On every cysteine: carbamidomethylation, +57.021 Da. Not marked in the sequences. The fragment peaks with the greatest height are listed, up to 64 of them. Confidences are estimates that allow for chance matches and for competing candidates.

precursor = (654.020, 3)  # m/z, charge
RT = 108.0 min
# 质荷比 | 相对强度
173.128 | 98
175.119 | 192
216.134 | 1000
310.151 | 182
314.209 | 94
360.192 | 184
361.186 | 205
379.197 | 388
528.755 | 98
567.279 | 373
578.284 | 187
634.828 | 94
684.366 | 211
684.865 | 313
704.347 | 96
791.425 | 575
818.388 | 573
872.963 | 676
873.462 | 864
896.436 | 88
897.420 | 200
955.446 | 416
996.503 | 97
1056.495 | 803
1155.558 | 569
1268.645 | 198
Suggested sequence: SKYTIVIVTHNMQQAAR
Est. probability: 0.99
Alternatives: n/a
Chemical formula: C85H142N26O25S | Calculated monoisotopic mass: 1959.0360 Da | Share of listed intensity explained: 86% | Bonds covered: 10 of 16 | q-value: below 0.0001 | From protein: Phosphate import ATP-binding protein PstB 2 (pstB2, Q88C57) | Neutral mass: 1959.038 Da
Annotation: 175.119 = y1; 704.347 = y6; 818.388 = y7; 955.446 = y8; 1056.495 = y9; 528.755 = y9 2+; 1155.558 = y10; 578.284 = y10 2+; 1268.645 = y11; 634.828 = y11 2+; 684.366 = y12 2+; 791.425 = y14 2+; 872.963 = y15 2+; 216.134 = b2; 379.197 = b3; 361.186 = b3-H2O; 314.209 = int TIV; 684.865 = y12 2+ 13C; 873.462 = y15 2+ 13C

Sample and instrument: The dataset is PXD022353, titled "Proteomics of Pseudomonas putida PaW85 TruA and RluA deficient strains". The sample derives from Pseudomonas putida KT2440. Peptides were generated by digestion with trypsin. The data come from LTQ Orbitrap XL.